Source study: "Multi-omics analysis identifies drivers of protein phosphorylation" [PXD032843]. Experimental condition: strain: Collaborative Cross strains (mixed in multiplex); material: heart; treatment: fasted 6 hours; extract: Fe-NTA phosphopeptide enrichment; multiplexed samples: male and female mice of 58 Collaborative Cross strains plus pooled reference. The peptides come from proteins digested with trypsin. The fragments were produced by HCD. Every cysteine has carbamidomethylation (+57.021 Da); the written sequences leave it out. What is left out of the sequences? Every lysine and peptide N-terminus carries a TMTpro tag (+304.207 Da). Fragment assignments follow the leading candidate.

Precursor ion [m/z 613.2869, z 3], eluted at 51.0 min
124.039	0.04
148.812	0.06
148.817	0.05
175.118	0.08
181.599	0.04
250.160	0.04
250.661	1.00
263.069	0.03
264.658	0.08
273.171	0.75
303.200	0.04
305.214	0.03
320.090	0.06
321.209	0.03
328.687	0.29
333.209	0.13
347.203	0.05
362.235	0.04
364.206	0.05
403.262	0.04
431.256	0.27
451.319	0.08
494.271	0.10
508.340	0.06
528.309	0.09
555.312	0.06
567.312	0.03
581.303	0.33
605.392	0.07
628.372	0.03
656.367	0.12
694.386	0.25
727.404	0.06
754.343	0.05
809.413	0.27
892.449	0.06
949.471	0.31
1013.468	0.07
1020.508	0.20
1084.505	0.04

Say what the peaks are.
175.118 y1 +R, 347.203 y3 +AT, 494.271 y4 +F, 581.303 y5 +S, 694.386 y6 +L, 809.413 y7 +D, 1013.468 y9 +GM(+15.99), 1084.505 y10 +A, 362.235 b1 +G, 754.343 b4 +S(+79.97)PQ, 892.449 y8-CH4SO, 949.471 y9-CH4SO, 1020.508 y10-CH4SO, 431.256 b2-H3PO4, 528.309 b3-H3PO4, 656.367 b4-H3PO4, 727.404 b5-H3PO4, 320.090 int GM(+15.99)D, 305.214 cleaved tag

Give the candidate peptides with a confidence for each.
  GS(+79.97)PQAGM(+15.99)DLSFATR [0.99]

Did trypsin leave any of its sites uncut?
Zero.

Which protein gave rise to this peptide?
Beta-1-syntrophin (Sntb1, Q99L88), residues 387 to 400.

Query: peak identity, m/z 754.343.
At m/z 754.343: b4, corresponding to the first 4 residues (GSPQ), charge 1+.